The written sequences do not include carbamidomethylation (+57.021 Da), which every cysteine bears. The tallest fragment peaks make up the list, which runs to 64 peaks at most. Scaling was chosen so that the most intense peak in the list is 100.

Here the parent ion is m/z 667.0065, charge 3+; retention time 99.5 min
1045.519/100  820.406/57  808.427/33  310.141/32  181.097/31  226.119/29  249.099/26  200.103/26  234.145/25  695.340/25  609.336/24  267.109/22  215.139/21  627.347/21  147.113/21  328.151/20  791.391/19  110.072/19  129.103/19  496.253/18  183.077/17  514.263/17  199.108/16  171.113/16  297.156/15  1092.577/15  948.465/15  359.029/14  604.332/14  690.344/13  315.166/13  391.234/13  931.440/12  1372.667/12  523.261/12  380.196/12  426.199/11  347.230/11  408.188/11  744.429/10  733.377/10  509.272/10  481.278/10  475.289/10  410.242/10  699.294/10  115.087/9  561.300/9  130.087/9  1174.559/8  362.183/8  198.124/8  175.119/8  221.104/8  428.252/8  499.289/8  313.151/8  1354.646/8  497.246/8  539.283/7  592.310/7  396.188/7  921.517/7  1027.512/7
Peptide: AQGGTVLPTEPQSEEQLSK, 99%
Modifications: none
Elemental formula: C84H139N23O33
Monoisotopic mass: 1997.9906 Da
Precursor error: +3.6 ppm
Matched intensity: 65%
Backbone bonds with an ion: 13 of 18
Protein: Golgin subfamily B member 1 (GOLGB1, Q14789)
Residues: 116-134
Stretches of unproven order: A1-Q2, G3-V6, P8-T9
Peak labels:
y1-H2O 129.10
y1-NH3 130.09
y1 147.11
PT-CO internal 171.11
PT-H2O internal 181.10
b2-NH3 183.08
PQ-CO internal 198.12
PT internal 199.11
b2 200.10
PQ internal 226.12
y2 234.15
PTE-H2O internal 310.14
PQS internal 313.15
GGTV internal 315.17
PTE internal 328.15
y3 347.23
y4 475.29
b6-H2O 496.25
b6 514.26
y9 2+ 523.26
y5 604.33
b7-H2O 609.34
b7 627.35
PQSEEQ internal 699.29
y6 733.38
b9-NH3 808.43
y7 820.41
y8-NH3 931.44
y8 948.47
y9-H2O 1027.51
y9 1045.52
y10 1174.56
y12-H2O 1354.65
y12 1372.67

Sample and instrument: The sample under study is from Homo sapiens. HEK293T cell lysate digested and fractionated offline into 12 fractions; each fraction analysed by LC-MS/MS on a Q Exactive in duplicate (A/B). Conditions of this sample: strain: HEK293T; material: cells; method: Q Exactive, data-dependent MS/MS. Enzyme used for proteolysis: trypsin. Fragmented using HCD.